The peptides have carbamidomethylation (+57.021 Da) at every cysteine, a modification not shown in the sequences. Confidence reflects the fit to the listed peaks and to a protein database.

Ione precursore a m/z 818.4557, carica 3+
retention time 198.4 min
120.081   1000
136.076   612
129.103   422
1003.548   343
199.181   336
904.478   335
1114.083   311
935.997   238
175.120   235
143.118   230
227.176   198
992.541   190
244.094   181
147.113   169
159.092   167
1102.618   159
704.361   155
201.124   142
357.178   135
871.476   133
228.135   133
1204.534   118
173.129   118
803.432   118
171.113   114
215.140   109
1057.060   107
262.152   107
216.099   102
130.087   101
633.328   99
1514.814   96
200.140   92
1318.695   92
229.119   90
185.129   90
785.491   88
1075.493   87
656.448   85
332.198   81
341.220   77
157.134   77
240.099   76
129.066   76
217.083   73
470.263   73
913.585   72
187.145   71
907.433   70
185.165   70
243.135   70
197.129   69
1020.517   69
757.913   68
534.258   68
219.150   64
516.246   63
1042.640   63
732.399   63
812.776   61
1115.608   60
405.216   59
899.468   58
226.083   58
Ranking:
* ILNELENIDDELEKEGIVIVR (confident, 99%)
Mods: none
Calculated monoisotopic mass: 2452.3061 Da
Share of listed intensity explained: 27%
Bond coverage: 11 of 20
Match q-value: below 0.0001
Measured neutral mass: 2452.345 Da
Fragment matches: 175.120: y1, 656.448: y6, 785.491: y7, 913.585: y8, 1042.640: y9, 1514.814: y13, 757.913: y13++, 871.476: y15++, 935.997: y16++, 992.541: y17++, 1057.060: y18++, 1114.083: y19++, 227.176: b2, 341.220: b3, 470.263: b4, 199.181: a2, 812.776: precursor-NH3+++, 357.178: int(LNE)

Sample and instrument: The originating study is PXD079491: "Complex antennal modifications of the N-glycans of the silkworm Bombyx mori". Taxon: Bombyx mori. Sample conditions: extract: HILIC glycopeptide enrichment, trypsin in-solution digest. Proteins were subjected to digestion with trypsin. Fragmentation by HCD; spectra measured on Q Exactive HF.